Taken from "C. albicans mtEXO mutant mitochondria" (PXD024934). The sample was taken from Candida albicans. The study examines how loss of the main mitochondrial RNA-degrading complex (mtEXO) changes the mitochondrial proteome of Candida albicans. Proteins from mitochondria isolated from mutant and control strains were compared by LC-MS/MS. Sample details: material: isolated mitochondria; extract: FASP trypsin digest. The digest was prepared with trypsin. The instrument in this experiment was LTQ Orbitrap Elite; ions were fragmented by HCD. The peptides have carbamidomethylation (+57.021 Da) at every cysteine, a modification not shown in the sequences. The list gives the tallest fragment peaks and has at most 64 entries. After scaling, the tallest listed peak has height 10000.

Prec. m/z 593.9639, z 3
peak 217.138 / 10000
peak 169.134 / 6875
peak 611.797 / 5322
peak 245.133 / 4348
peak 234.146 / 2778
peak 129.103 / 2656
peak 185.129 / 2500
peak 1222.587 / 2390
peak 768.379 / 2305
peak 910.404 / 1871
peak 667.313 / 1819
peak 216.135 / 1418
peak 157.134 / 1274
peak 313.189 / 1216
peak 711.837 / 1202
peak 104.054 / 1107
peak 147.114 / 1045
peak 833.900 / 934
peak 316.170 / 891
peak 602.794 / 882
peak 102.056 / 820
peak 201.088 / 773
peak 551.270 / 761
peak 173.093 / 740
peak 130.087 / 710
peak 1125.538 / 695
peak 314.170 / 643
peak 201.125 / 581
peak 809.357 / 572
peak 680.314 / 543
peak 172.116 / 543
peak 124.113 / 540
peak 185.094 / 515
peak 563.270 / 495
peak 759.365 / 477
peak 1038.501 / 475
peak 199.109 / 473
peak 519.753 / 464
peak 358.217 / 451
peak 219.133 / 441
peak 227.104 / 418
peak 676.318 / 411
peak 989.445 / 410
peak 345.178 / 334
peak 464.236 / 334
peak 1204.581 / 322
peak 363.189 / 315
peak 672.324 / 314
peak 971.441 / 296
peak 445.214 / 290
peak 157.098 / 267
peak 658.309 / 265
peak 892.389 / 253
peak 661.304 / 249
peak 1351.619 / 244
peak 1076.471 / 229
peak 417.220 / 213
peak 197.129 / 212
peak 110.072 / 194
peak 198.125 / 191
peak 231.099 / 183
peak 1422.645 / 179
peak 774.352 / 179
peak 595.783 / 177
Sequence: IMLAEPSKTEESTESK, probability 99%
Modifications: none | Calculated monoisotopic mass: 1778.8608 Da | Explained intensity: 83% | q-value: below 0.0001 | Source protein: Dihydrolipoamide dehydrogenase-binding protein of pyruvate dehydrogenase complex (PDX1, Q5AKV6) | Protein positions: 232-247 | Organism: Candida albicans | Precursor neutral mass: 1778.870 Da
Peak labels:
peak 217.138 / 10000 <a2>
peak 169.134 / 6875 <?>
peak 611.797 / 5322 <y11^2>
peak 245.133 / 4348 <b2>
peak 234.146 / 2778 <y2>
peak 129.103 / 2656 <y1-18>
peak 185.129 / 2500 <int LA>
peak 1222.587 / 2390 <y11>
peak 768.379 / 2305 <y14^2>
peak 910.404 / 1871 <y8>
peak 667.313 / 1819 <y12-18^2>
peak 216.135 / 1418 <y2-18>
peak 157.134 / 1274 <int LA-28>
peak 313.189 / 1216 <int PSK>
peak 711.837 / 1202 <y13^2>
peak 104.054 / 1107 <imm M>
peak 147.114 / 1045 <y1>
peak 833.900 / 934 <y15^2>
peak 316.170 / 891 <int MLA>
peak 602.794 / 882 <y11-18^2>
peak 102.056 / 820 <imm E>
peak 201.088 / 773 <int AE>
peak 551.270 / 761 <y5>
peak 173.093 / 740 <y3-18^2>
peak 130.087 / 710 <y1-17>
peak 1125.538 / 695 <y10>
peak 314.170 / 643 <int LAE>
peak 201.125 / 581 <?>
peak 809.357 / 572 <y7>
peak 680.314 / 543 <y6>
peak 172.116 / 543 <?>
peak 124.113 / 540 <?>
peak 185.094 / 515 <int PS>
peak 563.270 / 495 <y10^2>
peak 759.365 / 477 <?>
peak 1038.501 / 475 <y9>
peak 199.109 / 473 <int EP-28>
peak 519.753 / 464 <y9^2>
peak 358.217 / 451 <b3>
peak 219.133 / 441 <?>
peak 227.104 / 418 <int EP>
peak 676.318 / 411 <y12^2>
peak 989.445 / 410 <?>
peak 345.178 / 334 <y3-18>
peak 464.236 / 334 <y4>
peak 1204.581 / 322 <y11-18>
peak 363.189 / 315 <y3>
peak 672.324 / 314 <int PSKTEE>
peak 971.441 / 296 <?>
peak 445.214 / 290 <int MLAE>
peak 157.098 / 267 <int PS-28>
peak 658.309 / 265 <?>
peak 892.389 / 253 <y8-18>
peak 661.304 / 249 <?>
peak 1351.619 / 244 <y12>
peak 1076.471 / 229 <?>
peak 417.220 / 213 <?>
peak 197.129 / 212 <?>
peak 110.072 / 194 <?>
peak 198.125 / 191 <?>
peak 231.099 / 183 <int TE>
peak 1422.645 / 179 <?>
peak 774.352 / 179 <?>
peak 595.783 / 177 <?>